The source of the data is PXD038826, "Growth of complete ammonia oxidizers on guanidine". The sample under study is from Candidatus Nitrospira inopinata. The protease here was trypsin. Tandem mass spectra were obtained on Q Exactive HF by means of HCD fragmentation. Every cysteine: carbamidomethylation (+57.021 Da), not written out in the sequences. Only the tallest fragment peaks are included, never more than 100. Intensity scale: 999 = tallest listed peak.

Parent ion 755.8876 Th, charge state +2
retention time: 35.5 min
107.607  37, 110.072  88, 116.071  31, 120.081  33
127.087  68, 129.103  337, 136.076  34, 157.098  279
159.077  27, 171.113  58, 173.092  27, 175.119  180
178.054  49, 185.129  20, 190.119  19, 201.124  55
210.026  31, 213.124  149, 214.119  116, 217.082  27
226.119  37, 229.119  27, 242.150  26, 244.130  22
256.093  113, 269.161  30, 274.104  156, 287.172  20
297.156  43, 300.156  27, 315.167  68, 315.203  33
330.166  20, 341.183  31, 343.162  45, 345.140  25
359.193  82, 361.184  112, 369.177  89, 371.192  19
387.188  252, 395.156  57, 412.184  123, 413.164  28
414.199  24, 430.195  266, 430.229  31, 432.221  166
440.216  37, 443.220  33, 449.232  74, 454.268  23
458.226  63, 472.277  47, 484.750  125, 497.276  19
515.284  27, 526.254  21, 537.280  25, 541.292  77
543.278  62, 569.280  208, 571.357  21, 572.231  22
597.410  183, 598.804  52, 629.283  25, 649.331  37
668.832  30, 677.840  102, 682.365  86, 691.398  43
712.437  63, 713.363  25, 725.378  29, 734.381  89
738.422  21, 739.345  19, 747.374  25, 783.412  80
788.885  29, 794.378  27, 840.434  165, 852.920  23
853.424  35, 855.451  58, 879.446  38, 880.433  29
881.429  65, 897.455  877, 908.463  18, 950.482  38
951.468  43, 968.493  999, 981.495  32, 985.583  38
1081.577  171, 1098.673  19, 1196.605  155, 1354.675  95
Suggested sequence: [+43.0058]-IGTDIAGGTIHAGER
Estimated confidence: 80%
Matched peaks:
- 175.12: y1
- 361.18: y3
- 432.22: y4
- 569.28: y5
- 682.37: y6
- 783.41: y7
- 840.43: y8
- 897.46: y9
- 449.23: y9++
- 968.49: y10
- 484.75: y10++
- 1081.58: y11
- 541.29: y11++
- 1196.61: y12
- 598.80: y12++
- 649.33: y13++
- 1354.68: y14
- 677.84: y14++
- 157.10: b1
- 214.12: b2
- 315.17: b3
- 430.20: b4
- 543.28: b5
- 668.83: b14++
- 879.45: y9-H2O
- 880.43: y9-NH3
- 950.48: y10-H2O
- 951.47: y10-NH3
- 297.16: b3-H2O
- 412.18: b4-H2O
- 129.10: a1
- 287.17: a3
- 515.28: a5
- 747.37: precursor-NH3++
- 159.08: internal GT
- 185.13: internal IA
- 201.12: internal DI-CO
- 217.08: internal TD
- 229.12: internal DI
- 242.15: internal IAG
- 256.09: internal GTD-H2O
- 274.10: internal GTD
- 300.16: internal DIA
- 330.17: internal TDI
- 387.19: internal GTDI
- 110.07: H immonium